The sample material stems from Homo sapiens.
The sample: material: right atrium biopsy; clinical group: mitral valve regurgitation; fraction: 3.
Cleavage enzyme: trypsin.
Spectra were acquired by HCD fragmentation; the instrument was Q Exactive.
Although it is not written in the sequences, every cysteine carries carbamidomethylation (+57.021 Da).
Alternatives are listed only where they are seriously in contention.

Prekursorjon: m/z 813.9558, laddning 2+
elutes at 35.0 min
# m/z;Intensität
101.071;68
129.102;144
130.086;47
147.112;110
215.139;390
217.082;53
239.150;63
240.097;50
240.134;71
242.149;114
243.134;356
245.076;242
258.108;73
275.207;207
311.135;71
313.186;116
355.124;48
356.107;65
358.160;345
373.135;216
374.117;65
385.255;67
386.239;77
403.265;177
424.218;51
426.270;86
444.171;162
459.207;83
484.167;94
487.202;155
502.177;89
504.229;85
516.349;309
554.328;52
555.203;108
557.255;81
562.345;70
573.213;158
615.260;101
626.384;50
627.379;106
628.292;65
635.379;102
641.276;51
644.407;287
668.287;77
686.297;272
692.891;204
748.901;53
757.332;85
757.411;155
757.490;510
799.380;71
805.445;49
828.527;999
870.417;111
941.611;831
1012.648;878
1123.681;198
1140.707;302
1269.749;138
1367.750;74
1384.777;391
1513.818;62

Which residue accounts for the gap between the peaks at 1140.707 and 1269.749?
The gap equals 129.042 and corresponds to glutamate (E), which has a residue mass of 129.043.

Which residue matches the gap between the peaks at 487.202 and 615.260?
Gap 128.058: glutamine (Q), residue mass 128.059.

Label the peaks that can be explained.
828.53 (y(7)), 1012.65 (y(9)), 941.61 (y(8)), 757.49 (y(6)), 1384.78 (y(12)), 215.14 (a(2)), 243.13 (b(2)), 358.16 (b(3)), 516.35 (y(4)), 1140.71 (y(10)), 644.41 (y(5)), 686.30 (b(6)), 245.08 (int. ED), 373.14 (int. DEQ), 275.21 (y(2)), 692.89 (y(12)++), 1123.68 (y(10)-NH3), 403.27 (y(3)), 444.17 (int. DEQA), 487.20 (b(4)), 757.41 (y(13)++), 129.10 (y(1)-H2O), 1269.75 (y(11)), 313.19 (int. QAL), 242.15 (int. IQ), 870.42 (b(8)), 147.11 (y(1)), 627.38 (y(5)-NH3), 635.38 (y(11)++), 615.26 (b(5)), 502.18 (int. EDEQ), 426.27 (int. LAIQ), 459.21 (a(4)), 668.29 (b(6)-H2O), 386.24 (y(3)-NH3), 1367.75 (y(12)-NH3), 258.11 (int. EQ), 799.38 (b(7)), 562.35 (y(10)-NH3++), 101.07 (Q immonium), 385.26 (y(3)-H2O), 374.12 (int. EDE), 356.11 (int. EDE-H2O), 1513.82 (y(13)), 217.08 (int. ED-CO), 748.90 (y(13)-NH3++), 240.10 (int. EQ-H2O), 805.45 (precursor-NH3++), 355.12 (int. DEQ-H2O), 130.09 (y(1)-NH3)

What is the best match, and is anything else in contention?
IEDEQALAIQLQKK
Probability: 0.99

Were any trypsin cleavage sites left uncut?
1: after K13.

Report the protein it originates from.
Myosin-4 (MYH4, Q9Y623), residues 1098 to 1111.

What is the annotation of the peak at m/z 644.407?
The ion observed at m/z 644.407 is y(5). It represents the last 5 residues (QLQKK), charge 1+.

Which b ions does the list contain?
b2, b3, b4, b5, b6, b7 and b8.